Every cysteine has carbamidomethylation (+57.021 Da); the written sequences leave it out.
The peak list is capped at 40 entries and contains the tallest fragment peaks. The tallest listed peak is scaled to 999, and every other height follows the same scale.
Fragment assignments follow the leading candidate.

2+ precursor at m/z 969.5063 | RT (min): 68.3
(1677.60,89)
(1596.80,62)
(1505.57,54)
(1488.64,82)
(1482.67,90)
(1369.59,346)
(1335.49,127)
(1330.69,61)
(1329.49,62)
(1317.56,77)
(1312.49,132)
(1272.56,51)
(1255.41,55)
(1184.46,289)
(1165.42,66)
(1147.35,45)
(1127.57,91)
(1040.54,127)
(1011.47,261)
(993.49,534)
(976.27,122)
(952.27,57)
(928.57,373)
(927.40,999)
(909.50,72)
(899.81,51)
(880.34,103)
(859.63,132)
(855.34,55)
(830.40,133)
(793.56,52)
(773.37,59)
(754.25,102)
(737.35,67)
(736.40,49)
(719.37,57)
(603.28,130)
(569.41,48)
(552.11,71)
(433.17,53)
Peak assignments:
y11: 927.40
b13-H2O: 993.49
y11 iso1: 928.57
y17: 1369.59
y14: 1184.46
b13: 1011.47
y10: 830.40
y16: 1312.49
y7: 603.28
b17: 1335.49
y12: 1040.54
b12-H2O: 880.34
b10: 754.25
y13: 1127.57
y18: 1482.67
b21: 1677.60
b19-NH3: 1488.64
b17-H2O: 1317.56
y11-H2O: 909.50
b7-NH3: 552.11
b10-NH3: 737.35
b15: 1165.42
y19: 1596.80
y9: 773.37
y15: 1255.41
y20 2+: 855.34
b19: 1505.57
y5: 433.17
b10-H2O: 736.40
b7: 569.41
b15-H2O: 1147.35
Candidate: GGGGINLGGAGSLPGGLGLGDGGK (very high, 99%)
Theoretical neutral mass: 1936.9967 Da
Bonds covered: 15 of 23
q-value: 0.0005
Specificity: one end was not made by the enzyme
Order not shown by the fragments: G16-L17, G18-L19, G20-D21, G22-K24

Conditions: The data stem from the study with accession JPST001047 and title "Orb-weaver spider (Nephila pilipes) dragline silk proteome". Organism of origin: Nephila pilipes. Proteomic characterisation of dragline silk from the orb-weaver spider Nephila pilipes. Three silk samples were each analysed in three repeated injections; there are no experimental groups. Sample details: material: dragline silk. Proteins were proteolysed with trypsin. Acquisition instrument: LTQ Orbitrap. MS2 resolution: low (0.5 m/z tolerance).